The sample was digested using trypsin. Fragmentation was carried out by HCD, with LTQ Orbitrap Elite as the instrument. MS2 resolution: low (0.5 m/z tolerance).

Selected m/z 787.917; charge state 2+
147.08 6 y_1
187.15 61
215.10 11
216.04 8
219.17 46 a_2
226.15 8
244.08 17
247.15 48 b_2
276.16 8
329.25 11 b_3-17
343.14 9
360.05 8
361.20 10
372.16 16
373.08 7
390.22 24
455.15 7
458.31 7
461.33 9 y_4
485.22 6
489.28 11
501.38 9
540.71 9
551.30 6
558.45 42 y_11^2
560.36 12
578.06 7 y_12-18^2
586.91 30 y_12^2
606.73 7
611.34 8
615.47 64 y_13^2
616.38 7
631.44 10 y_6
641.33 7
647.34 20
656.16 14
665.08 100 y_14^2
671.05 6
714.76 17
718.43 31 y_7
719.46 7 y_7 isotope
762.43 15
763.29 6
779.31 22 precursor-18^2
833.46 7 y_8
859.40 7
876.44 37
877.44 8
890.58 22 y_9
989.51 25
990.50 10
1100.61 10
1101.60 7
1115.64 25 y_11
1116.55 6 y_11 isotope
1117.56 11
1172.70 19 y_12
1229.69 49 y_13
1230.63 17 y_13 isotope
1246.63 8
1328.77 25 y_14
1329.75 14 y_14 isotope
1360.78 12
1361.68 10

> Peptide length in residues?
16 residues in total.

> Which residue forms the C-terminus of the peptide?
K, that is, lysine.

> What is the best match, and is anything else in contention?
FVVGGPQGDSGLTGRK (very strong)

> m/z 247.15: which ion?
For m/z 247.15, the assignment is b_2: the first 2 residues (FV), charge 1+.